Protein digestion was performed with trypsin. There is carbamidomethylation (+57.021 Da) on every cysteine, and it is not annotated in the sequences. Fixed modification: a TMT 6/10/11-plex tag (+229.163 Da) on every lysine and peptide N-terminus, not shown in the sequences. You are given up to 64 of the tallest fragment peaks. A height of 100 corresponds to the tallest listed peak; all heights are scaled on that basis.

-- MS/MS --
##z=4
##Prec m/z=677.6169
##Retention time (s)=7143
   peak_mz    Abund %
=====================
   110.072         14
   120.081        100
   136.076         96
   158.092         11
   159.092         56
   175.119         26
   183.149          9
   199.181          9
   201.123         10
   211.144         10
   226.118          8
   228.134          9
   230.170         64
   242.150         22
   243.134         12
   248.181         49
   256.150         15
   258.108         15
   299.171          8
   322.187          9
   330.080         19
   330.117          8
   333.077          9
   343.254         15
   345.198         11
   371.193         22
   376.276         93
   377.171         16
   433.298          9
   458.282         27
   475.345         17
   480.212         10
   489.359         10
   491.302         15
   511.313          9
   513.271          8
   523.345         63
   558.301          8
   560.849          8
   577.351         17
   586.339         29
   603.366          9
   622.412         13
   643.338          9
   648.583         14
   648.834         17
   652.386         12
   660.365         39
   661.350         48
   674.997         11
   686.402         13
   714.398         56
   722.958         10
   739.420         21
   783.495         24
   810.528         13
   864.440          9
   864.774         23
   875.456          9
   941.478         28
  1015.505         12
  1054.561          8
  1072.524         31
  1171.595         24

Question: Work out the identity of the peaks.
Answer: 376.276 = y1; 523.345 = y2; 652.386 = y3; 739.420 = y4; 941.478 = y6; 1054.561 = y7; 343.254 = b1; 458.282 = b2; 586.339 = b3; 714.398 = b4; 686.402 = a4; 371.193 = int LQE; 120.081 = F immonium; 159.092 = W immonium; 230.170 = intact tag

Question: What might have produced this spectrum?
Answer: LDQQWNGVLQELISDSEFK (confidence 99%)

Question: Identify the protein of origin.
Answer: Probable cytosol aminopeptidase (pepA, O06865), residues 38 to 56; the same sequence is also encoded elsewhere (other genes: 1).

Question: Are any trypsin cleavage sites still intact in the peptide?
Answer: It has none.

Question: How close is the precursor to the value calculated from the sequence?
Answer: From the calculated m/z, 677.6140, an error of +4.2 ppm follows.